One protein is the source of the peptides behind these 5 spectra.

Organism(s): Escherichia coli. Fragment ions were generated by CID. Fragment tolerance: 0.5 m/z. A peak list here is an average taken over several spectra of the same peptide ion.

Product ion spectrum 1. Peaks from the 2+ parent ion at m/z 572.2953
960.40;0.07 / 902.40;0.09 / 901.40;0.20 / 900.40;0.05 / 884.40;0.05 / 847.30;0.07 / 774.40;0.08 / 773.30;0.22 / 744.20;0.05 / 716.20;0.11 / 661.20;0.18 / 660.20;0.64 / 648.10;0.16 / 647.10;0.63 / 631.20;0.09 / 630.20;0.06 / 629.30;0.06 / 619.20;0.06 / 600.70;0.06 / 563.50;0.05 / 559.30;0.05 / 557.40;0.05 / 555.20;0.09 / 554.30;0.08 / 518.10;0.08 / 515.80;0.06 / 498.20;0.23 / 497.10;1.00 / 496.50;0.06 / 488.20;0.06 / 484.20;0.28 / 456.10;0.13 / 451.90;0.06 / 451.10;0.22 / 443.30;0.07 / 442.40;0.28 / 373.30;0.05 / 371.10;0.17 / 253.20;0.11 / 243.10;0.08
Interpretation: IEQLYPFPH
Probability correct: 99%
What each peak is: 253.20 is y2 | 497.10 is y4 | 660.20 is y5 | 773.30 is y6 | 901.40 is y7 | 451.10 is y7^2 | 515.80 is y8^2 | 243.10 is b2 | 371.10 is b3 | 484.20 is b4 | 647.10 is b5 | 744.20 is b6 | 884.40 is y7-NH3 | 629.30 is b5-H2O | 630.20 is b5-NH3 | 619.20 is a5 | 960.40 is a8 | 498.20 is y4 M+1 | 648.10 is b5 M+1 | 661.20 is y5 M+1 | 774.40 is y6 M+1 | 902.40 is y7 M+1

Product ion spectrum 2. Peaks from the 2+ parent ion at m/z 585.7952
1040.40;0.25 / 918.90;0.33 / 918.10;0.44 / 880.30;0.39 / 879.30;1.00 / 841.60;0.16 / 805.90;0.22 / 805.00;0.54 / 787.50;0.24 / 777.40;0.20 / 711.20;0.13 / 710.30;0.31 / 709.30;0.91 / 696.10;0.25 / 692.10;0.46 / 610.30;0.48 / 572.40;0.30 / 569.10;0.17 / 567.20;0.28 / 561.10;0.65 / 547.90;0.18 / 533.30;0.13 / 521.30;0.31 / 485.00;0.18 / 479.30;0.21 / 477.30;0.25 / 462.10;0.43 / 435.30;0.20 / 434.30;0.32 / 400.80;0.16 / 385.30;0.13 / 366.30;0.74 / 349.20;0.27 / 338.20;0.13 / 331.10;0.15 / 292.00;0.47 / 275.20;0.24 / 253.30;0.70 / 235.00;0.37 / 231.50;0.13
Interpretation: MC[Carbamidomethyl]GLVMLLPH
Probability correct: 99%
What each peak is: 253.30 is y2 | 366.30 is y3 | 479.30 is y4 | 610.30 is y5 | 709.30 is y6 | 879.30 is y8 | 292.00 is b2 | 349.20 is b3 | 462.10 is b4 | 561.10 is b5 | 692.10 is b6 | 235.00 is y2-H2O | 331.10 is b3-H2O | 710.30 is y6 M+1 | 880.30 is y8 M+1

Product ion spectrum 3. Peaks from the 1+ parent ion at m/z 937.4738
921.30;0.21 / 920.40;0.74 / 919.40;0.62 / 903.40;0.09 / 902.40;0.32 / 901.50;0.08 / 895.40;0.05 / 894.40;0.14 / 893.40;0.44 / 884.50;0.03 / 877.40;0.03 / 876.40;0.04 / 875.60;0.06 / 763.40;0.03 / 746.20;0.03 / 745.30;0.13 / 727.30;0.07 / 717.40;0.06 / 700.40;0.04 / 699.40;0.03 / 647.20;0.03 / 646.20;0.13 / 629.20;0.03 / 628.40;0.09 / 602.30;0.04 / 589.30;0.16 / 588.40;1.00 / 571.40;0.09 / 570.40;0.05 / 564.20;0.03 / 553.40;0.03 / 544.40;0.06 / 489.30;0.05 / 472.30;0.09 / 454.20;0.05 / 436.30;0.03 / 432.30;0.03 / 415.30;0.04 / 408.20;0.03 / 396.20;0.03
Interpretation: GYEVGGTVR
Probability correct: 99%
What each peak is: 588.40 is y6 | 472.30 is y5-NH3 | 571.40 is y6-NH3 | 646.20 is b7-H2O | 745.30 is b8-H2O | 919.40 is precursor-H2O | 920.40 is precursor-NH3 | 589.30 is y6 M+1 | 647.20 is b7-H2O M+1 | 746.20 is b8-H2O M+1

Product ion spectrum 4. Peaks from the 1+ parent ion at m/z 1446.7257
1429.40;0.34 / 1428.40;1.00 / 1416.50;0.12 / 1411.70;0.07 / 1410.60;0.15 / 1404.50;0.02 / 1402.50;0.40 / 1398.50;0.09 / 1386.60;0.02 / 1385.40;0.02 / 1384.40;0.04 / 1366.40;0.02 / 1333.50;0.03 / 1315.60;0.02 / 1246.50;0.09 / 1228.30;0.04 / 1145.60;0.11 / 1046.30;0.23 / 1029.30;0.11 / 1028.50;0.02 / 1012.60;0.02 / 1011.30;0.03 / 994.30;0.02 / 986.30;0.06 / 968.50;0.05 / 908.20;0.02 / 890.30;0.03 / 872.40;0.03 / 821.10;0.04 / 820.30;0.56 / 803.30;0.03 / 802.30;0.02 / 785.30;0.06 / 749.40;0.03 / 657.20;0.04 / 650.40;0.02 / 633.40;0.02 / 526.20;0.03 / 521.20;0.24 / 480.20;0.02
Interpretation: ISTVPEAVEMQSR
Probability correct: 99%
What each peak is: 521.20 is y4 | 820.30 is y7 | 1046.30 is y9 | 1145.60 is y10 | 1246.50 is y11 | 1029.30 is a10 or y9-NH3 | 1428.40 is precursor-H2O

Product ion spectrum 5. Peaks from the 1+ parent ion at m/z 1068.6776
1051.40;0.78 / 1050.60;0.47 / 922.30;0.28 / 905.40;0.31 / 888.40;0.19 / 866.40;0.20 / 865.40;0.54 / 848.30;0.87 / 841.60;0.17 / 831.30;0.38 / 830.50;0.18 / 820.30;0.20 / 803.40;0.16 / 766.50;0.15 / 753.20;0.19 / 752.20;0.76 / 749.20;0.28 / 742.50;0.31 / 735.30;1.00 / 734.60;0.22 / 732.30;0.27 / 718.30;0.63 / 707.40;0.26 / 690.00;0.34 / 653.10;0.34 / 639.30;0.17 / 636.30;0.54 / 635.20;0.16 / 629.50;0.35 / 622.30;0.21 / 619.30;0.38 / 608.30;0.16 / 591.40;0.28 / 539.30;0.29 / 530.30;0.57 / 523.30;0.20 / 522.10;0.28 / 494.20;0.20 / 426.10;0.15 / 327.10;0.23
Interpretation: LNVLVNVLGK
Probability correct: 99%
What each peak is: 530.30 is y5 | 629.50 is y6 | 742.50 is y7 | 841.60 is y8 | 327.10 is b3 | 539.30 is b5 | 653.10 is b6 | 752.20 is b7 | 865.40 is b8 | 922.30 is b9 | 635.20 is b6-H2O | 1050.60 is precursor-H2O | 753.20 is b7 M+1 | 866.40 is b8 M+1

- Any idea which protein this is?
  2-oxoglutarate dehydrogenase E1 component (sucA, P0AFG3).

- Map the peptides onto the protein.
  LNVLVNVLGK (264-273), GYEVGGTVR (377-385), ISTVPEAVEMQSR (561-573), MCGLVMLLPH (711-720), IEQLYPFPH (845-853).

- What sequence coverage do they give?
  5% coverage, from 51 of 933 residues.